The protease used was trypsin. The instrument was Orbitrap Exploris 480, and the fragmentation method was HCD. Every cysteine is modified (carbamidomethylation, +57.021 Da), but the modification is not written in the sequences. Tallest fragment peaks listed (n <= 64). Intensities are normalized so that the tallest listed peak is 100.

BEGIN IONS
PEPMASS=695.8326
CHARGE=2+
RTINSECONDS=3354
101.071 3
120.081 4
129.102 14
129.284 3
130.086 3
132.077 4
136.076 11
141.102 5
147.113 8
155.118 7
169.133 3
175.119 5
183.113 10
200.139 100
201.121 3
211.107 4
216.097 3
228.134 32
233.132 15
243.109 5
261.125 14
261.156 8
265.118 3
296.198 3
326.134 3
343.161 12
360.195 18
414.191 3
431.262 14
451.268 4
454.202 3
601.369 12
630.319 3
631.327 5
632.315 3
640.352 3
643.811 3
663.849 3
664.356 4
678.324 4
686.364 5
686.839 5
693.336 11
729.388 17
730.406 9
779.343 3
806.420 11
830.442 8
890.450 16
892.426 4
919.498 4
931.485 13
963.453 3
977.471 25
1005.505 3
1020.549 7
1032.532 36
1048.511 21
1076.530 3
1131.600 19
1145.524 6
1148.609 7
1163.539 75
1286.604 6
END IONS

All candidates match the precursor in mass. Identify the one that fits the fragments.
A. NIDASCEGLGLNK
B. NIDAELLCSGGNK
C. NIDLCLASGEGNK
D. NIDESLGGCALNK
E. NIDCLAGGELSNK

The answer is NIDASCEGLGLNK, option A.

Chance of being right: 99%
Fragment annotation:
129.102,y1-18
130.086,y1-17
147.113,y1
200.139,a2
211.107,b2-17
228.134,b2
261.156,y2
326.134,b3-17
343.161,b3
431.262,y4
601.369,y6
730.406,y7
890.450,y8
977.471,y9
1048.511,y10
1145.524,y11-18
1163.539,y11
Likely co-fragmented peptide: M(+15.99)LVTTTPTIEGGR (2+), giving y1 175.119, b2 261.125, b3 360.195, y7 729.388, y8 830.442, y9 931.485, y10 1032.532, y11 1131.600